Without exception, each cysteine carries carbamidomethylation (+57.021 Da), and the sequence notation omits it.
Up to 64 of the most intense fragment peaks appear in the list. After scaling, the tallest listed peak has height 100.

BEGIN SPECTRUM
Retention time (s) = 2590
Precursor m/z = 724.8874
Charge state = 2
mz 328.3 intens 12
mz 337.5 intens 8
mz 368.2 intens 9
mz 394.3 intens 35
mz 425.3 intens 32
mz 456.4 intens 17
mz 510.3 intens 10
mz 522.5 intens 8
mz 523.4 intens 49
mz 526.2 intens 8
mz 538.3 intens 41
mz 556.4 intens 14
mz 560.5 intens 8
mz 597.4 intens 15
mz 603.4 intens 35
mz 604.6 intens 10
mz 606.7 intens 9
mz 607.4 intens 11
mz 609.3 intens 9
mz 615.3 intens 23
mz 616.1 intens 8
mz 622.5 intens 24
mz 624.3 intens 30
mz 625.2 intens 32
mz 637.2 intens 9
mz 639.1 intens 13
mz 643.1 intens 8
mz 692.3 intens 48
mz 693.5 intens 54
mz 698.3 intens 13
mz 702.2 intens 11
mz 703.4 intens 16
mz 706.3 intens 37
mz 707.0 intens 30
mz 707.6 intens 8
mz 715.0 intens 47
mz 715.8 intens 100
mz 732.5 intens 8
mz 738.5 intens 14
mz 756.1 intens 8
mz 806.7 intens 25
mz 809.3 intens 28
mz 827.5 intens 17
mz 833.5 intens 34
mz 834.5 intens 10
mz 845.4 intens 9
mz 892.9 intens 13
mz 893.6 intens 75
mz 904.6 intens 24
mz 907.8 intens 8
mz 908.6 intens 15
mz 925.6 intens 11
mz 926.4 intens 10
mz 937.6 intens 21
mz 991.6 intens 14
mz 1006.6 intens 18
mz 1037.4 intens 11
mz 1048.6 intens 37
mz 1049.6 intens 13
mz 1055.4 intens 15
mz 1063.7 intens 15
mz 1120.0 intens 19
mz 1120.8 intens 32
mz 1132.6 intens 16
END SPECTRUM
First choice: EAGAGGLSIAVEGPSK[Label:13C(6)]
Estimated confidence: confident
Mods: a heavy SILAC label on K16 | Monoisotopic mass: 1447.7614 Da | Precursor mass error: -0.8 ppm | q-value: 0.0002 | Order not shown by the fragments: E1-A2, G3-A4, P14-K16
Ions assigned:
| m/z | ion |
|---|---|
| 715.8 | precursor-H2O++ |
| 893.6 | y9 |
| 693.5 | y7 |
| 523.4 | y5 |
| 538.3 | b7-H2O |
| 394.3 | y4 |
| 1120.8 | y12 |
| 425.3 | b6-H2O |
| 625.2 | y14++ |
| 806.7 | y8 |
| 622.5 | y6 |
| 1006.6 | y10 |
| 827.5 | b10 |
| 1063.7 | y11 |
| 908.6 | b11-H2O |
| 556.4 | b7 |
| 738.5 | b9-H2O |
| 368.2 | b5-H2O |
| 337.5 | y3 |

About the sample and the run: Sample species: Mus musculus. The sample: strain: TtT/GF; material: cultured cells; silac mix: vehicle (light) and SB431542 TGFβ receptor I inhibitor (heavy); fraction: fraction 4. Enzymatic digestion was performed using trypsin. The instrument used was LTQ Orbitrap. Fragment tolerance: 0.5 m/z.